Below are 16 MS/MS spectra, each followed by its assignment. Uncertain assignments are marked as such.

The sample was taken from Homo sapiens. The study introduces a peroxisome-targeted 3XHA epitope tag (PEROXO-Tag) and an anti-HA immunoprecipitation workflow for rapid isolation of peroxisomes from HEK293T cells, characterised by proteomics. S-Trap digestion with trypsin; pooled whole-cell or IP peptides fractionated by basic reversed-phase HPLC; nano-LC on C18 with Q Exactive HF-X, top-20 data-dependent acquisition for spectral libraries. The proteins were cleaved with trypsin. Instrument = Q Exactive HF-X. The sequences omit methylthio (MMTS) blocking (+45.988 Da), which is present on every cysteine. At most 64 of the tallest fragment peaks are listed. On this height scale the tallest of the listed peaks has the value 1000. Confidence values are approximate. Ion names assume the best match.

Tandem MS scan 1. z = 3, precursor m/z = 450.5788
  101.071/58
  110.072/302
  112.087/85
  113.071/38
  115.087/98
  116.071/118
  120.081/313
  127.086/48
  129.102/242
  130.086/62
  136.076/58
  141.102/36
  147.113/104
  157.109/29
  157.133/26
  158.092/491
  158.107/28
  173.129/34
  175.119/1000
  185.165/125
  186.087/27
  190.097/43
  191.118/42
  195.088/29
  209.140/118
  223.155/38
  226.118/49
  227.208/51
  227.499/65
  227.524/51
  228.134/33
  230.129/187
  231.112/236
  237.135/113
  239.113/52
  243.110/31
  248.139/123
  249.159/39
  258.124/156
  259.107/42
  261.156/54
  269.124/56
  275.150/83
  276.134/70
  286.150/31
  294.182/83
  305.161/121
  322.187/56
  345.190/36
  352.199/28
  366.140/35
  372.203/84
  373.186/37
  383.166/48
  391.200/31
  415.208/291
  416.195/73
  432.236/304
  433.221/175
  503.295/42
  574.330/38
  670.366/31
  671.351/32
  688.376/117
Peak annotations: -
Match: unknown

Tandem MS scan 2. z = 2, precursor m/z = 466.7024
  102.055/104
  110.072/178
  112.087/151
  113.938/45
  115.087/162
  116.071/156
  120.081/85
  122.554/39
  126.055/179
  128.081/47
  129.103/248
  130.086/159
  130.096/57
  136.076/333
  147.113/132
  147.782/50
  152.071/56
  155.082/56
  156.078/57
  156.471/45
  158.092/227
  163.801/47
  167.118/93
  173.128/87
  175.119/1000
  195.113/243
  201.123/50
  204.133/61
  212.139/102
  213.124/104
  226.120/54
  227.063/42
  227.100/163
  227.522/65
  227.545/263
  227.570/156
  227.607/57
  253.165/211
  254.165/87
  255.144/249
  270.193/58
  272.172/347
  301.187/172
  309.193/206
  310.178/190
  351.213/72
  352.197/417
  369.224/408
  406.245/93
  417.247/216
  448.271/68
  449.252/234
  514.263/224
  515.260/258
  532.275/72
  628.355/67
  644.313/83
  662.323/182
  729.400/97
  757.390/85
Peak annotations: -
Match: no reliable match

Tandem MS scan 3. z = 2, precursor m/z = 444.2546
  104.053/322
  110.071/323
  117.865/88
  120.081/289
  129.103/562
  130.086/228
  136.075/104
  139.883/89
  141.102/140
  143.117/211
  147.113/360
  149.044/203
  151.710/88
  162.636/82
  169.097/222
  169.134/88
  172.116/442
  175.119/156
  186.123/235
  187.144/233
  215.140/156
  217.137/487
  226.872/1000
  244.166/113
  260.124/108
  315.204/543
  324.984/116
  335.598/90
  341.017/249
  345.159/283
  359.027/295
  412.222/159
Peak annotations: -
Match: unassigned

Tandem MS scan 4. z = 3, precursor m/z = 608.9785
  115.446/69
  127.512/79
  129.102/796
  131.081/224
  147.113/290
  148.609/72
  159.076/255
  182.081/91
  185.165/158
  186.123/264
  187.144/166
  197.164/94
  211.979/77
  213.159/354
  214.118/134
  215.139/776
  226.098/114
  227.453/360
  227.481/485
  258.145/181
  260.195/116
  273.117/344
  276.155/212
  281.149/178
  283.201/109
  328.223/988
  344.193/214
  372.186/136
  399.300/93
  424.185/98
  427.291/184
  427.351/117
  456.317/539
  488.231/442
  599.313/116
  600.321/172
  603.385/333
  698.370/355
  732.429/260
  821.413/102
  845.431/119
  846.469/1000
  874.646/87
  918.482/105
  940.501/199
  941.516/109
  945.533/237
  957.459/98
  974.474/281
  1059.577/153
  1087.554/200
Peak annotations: -
Match: unknown

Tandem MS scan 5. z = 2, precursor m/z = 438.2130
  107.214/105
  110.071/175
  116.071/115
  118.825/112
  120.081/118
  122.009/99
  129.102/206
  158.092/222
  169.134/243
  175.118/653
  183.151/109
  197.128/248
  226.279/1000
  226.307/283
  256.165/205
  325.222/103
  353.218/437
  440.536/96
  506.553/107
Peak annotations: -
Match: no peptide assigned

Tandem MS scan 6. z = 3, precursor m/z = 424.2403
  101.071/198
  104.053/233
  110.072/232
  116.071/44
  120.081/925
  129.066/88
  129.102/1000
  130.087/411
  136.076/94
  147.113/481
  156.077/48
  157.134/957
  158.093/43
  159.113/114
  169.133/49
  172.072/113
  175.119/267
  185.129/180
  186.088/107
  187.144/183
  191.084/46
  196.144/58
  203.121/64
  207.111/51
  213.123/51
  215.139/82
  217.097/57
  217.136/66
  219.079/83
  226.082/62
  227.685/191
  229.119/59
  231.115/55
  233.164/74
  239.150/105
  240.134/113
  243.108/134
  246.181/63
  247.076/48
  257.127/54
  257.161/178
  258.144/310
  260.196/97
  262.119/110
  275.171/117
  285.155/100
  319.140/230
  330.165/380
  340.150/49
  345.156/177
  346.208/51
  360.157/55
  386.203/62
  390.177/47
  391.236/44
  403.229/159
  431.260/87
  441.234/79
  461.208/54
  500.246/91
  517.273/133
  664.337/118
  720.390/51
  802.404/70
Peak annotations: -
Match: no confident match

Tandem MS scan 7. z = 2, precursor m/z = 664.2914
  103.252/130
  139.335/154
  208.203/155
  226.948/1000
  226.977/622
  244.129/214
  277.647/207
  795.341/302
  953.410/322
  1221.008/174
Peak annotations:
795.341: y7
953.410: y9
244.129: b3
Match: AATMSAVEAATCR 70%

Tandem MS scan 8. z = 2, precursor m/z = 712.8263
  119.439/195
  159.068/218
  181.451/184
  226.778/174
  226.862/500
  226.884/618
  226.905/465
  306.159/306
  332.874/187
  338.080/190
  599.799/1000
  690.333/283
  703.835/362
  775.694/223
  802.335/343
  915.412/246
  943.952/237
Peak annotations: -
Match: not identified

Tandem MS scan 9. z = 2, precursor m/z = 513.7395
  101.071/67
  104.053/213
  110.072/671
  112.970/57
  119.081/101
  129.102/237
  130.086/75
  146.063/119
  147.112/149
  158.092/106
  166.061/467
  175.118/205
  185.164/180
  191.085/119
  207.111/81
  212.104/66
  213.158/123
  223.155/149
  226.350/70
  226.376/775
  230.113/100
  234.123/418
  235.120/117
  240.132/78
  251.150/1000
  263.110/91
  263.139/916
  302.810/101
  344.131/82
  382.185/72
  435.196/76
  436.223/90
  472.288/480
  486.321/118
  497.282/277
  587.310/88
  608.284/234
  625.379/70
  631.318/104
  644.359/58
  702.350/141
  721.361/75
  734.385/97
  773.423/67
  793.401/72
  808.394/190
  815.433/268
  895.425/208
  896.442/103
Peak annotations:
175.118: y1
608.284: y5
721.361: y6
808.394: y7
895.425: y8
158.092: y1-NH3
191.085: a2
101.071: immonium Q
104.053: immonium M
Match: MSSLSQSMR 90%

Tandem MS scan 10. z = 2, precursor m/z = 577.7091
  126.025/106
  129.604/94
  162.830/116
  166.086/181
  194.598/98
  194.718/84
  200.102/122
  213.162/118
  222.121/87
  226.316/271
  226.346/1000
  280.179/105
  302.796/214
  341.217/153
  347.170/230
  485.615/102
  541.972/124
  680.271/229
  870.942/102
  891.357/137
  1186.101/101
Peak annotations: -
Match: unidentified

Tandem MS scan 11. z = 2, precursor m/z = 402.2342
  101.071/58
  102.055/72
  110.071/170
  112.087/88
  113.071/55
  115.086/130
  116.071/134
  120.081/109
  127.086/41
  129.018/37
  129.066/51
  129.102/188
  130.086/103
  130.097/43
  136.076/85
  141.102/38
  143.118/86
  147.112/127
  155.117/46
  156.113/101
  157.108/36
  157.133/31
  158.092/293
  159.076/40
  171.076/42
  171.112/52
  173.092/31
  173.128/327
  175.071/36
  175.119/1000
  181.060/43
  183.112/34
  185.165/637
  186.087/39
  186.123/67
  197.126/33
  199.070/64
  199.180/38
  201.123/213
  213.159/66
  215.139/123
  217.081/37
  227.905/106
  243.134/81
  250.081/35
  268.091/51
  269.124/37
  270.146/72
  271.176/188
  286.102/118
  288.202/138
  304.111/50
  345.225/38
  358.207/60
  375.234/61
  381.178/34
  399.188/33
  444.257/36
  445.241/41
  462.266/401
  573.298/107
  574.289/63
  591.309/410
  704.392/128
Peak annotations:
175.119: y1
288.202: y2
375.234: y3
462.266: y4
591.309: y5
704.392: y6
213.159: b2
157.108: y1-H2O
158.092: y1-NH3
271.176: y2-NH3
358.207: y3-NH3
444.257: y4-H2O
445.241: y4-NH3
573.298: y5-H2O
185.165: a2
173.128: int(SI-CO)
175.071: int(SS)
183.112: int(SI-H2O)
199.070: int(ES-H2O)
201.123: int(SI)
215.139: int(LE-CO)
217.081: int(ES)
243.134: int(LE)
286.102: int(ESS-H2O)
304.111: int(ESS)
102.055: immonium E
112.087: immonium R-NH3
Match: VLESSIR 98%

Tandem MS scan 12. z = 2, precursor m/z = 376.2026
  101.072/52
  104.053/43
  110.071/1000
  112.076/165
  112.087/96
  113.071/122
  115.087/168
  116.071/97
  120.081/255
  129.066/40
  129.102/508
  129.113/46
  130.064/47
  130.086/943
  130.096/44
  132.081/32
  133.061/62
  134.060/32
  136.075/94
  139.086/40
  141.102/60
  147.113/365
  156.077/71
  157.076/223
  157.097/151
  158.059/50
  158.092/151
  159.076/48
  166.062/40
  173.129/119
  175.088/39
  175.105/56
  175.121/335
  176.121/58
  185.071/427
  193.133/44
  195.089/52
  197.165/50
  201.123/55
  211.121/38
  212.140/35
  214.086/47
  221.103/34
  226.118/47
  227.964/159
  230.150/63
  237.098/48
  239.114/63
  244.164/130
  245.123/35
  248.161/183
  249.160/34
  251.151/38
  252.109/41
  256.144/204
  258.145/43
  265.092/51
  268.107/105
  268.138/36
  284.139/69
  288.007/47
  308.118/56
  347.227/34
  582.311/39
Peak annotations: -
Match: no reliable match

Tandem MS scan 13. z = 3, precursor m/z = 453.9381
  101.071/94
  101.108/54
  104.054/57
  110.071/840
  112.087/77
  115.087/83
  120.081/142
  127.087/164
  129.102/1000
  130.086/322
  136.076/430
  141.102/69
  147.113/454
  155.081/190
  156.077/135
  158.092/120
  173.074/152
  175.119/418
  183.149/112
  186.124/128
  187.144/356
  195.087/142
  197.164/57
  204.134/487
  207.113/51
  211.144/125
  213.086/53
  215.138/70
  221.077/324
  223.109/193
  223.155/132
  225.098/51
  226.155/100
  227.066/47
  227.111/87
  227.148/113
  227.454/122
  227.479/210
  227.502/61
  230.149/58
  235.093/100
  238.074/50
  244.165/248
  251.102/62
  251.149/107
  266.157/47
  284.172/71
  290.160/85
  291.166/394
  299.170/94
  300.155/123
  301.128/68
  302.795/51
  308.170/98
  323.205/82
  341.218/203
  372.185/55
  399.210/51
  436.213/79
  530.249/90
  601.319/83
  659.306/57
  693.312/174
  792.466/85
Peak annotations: -
Match: no peptide assigned

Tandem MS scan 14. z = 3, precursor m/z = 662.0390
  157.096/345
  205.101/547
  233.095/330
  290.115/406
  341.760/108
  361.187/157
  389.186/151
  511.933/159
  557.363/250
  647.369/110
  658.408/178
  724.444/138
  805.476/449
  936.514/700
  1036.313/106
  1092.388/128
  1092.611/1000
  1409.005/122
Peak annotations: -
Match: unknown

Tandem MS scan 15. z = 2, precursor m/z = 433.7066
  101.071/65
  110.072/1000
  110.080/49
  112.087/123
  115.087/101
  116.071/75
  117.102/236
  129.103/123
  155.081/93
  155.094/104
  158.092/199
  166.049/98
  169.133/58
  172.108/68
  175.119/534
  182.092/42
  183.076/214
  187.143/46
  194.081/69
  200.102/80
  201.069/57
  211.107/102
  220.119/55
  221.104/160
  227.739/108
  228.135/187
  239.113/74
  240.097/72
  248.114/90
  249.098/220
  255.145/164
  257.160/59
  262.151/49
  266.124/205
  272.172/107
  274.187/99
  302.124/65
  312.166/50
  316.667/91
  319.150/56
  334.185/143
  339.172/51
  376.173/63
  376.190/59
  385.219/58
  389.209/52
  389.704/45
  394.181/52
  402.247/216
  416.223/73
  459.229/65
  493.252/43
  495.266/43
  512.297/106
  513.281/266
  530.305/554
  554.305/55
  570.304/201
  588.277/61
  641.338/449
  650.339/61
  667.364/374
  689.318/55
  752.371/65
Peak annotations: -
Match: unassigned

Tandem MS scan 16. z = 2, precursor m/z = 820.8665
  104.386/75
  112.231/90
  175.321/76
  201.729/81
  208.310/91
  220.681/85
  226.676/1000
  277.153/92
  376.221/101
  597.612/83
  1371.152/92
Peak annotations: -
Match: no peptide assigned